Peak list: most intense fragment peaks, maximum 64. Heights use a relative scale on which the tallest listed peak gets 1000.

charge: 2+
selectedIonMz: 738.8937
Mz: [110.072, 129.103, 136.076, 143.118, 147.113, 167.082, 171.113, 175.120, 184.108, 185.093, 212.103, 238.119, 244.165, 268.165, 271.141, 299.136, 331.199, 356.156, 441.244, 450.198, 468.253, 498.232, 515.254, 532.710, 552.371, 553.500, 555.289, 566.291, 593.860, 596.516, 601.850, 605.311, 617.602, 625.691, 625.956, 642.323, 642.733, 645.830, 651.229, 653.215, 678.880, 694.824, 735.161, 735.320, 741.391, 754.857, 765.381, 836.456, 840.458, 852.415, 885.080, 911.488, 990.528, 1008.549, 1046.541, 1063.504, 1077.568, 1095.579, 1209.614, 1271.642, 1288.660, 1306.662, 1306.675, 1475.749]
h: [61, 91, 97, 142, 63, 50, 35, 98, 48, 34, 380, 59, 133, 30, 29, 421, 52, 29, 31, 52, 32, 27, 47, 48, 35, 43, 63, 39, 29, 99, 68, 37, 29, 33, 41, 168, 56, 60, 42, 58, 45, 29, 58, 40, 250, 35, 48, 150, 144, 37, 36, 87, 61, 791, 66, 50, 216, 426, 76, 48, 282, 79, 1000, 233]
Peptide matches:
1. GIPNSPAVVSSHSPK [99%]
Formula: C64H105N19O21
Intensity explained: 72%
Backbone bonds with an ion: 13 of 14
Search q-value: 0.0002
Protein's organism: Trypanosoma brucei
Precursor neutral mass: 1475.773 Da
Order taken from the database: G1-I2
Explained peaks:
y1: 147.11
y2: 244.17
y3: 331.20
y4: 468.25
y5: 555.29
y6: 642.32
y7: 741.39
y8: 840.46
y9: 911.49
y10: 1008.55
y11: 1095.58
y12: 1209.61
y12^2+: 605.31
y13: 1306.68
b2: 171.11
b3: 268.17
b6: 566.29
y1-H2O: 129.10
y10-H2O: 990.53
y11-H2O: 1077.57
y13-H2O: 1288.66
a2: 143.12
int. SP-H2O: 167.08
int. PN-CO: 184.11
int. SP: 185.09
int. PN: 212.10
int. PNS: 299.14
immonium H: 110.07

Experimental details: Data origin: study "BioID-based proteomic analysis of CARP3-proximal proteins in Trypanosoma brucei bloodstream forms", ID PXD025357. The sample analysed here came from Trypanosoma brucei. Sample details: material: cells; time: bloodstream form. Digested with trypsin. The measurements were made on Q Exactive. Multiply charged fragments may be listed at their singly charged m/z, since the data were charge-deconvoluted.